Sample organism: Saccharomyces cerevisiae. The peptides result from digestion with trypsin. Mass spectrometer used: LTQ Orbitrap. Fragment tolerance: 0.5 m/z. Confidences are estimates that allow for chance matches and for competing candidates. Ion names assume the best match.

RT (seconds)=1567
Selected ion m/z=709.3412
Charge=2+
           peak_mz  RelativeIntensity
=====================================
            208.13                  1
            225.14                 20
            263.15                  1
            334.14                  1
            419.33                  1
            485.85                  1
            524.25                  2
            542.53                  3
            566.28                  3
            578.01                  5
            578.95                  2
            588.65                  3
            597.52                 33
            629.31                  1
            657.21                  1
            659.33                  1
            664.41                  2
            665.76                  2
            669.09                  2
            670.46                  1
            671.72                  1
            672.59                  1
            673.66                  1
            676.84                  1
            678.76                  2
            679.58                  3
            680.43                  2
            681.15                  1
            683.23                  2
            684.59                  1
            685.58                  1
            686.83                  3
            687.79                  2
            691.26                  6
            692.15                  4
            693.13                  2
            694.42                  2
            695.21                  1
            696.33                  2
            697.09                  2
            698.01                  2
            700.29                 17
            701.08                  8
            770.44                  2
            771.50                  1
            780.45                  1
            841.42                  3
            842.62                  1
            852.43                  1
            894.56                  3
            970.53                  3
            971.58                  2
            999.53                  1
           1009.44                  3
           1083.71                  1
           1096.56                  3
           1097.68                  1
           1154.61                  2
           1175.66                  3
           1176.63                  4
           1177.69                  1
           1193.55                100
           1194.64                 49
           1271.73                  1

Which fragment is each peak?
566.28 [y5]; 679.58 [y6]; 894.56 [y8]; 1009.44 [y9]; 1193.55 [y11]; 597.52 [y11 2+]; 225.14 [b2]; 1175.66 [y11-H2O]; 1176.63 [y11-NH3]; 700.29 [p-H2O 2+]; 680.43 [y6 M+1]; 1177.69 [y11-NH3 M+1]; 1194.64 [y11 M+1]

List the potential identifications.
* SHPSDNTIFNSAK, confident

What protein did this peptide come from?
Arrestin-related trafficking adapter 3 (ALY2, P47029), residues 617 to 629.

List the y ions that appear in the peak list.
y5, y6, y8, y9 and y11.

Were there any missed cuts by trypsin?
None were missed.